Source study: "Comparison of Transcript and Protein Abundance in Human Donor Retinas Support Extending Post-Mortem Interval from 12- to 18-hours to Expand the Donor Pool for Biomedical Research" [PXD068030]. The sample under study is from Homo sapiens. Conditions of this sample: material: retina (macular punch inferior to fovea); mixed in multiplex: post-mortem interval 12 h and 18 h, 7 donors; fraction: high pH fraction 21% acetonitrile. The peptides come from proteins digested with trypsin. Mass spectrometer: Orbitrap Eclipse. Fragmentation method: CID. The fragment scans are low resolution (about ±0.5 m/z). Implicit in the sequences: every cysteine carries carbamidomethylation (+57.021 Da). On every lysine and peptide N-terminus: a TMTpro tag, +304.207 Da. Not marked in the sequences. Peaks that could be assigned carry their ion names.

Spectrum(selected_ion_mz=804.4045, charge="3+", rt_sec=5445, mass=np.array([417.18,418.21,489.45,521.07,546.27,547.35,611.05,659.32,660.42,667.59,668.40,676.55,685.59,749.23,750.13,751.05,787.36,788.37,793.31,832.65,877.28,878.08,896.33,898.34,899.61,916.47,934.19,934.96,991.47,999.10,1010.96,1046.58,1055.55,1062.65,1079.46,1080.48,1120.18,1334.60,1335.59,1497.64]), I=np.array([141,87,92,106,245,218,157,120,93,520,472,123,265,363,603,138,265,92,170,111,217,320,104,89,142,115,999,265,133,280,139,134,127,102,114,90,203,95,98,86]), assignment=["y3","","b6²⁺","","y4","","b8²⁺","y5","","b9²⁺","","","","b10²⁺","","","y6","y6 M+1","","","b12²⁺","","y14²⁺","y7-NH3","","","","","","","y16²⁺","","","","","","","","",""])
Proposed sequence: SIDDLEDQLYQQLEQNR
Conf.: strong
Molecular formula: C96[13C]7H164N26[15N]2O38 | Precursor mass error: -0.8 ppm | Matched intensity: 31% | Bonds covered: 10 of 16 | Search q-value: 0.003 | Protein match: Isoform 5 of Tropomyosin alpha-1 chain (TPM1, P09493-5) | Organism: Homo sapiens | Neutral mass: 2410.192 Da | Residues whose order the peaks leave open: I2-D3, D4-E6, D7-Q8, Q15-R17